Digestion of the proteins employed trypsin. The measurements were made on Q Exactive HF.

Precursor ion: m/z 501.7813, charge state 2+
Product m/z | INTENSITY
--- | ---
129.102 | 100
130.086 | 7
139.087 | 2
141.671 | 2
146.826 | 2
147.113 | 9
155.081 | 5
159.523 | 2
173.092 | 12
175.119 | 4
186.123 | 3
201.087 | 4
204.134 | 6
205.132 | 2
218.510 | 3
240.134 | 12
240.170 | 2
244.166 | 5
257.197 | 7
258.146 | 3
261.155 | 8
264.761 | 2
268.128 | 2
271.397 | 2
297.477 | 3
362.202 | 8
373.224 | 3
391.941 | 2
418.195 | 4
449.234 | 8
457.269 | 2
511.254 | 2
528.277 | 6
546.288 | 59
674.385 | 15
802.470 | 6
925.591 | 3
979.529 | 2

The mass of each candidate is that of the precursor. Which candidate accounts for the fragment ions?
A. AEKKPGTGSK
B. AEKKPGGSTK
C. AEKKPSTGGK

Answer: C
Number of matched b and y ions: 7 for A, 7 for B and 9 for C.

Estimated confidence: 0.99
Explained peaks:
- y1-H2O, 129.102
- y1-NH3, 130.086
- y1, 147.113
- a2, 173.092
- y2-H2O, 186.123
- b2, 201.087
- y2, 204.134
- internal EK-H2O, 240.134
- internal KK, 257.197
- internal EK, 258.146
- y3, 261.155
- y4, 362.202
- y5, 449.234
- y6-H2O, 528.277
- y6, 546.288
- y7, 674.385
- y8, 802.470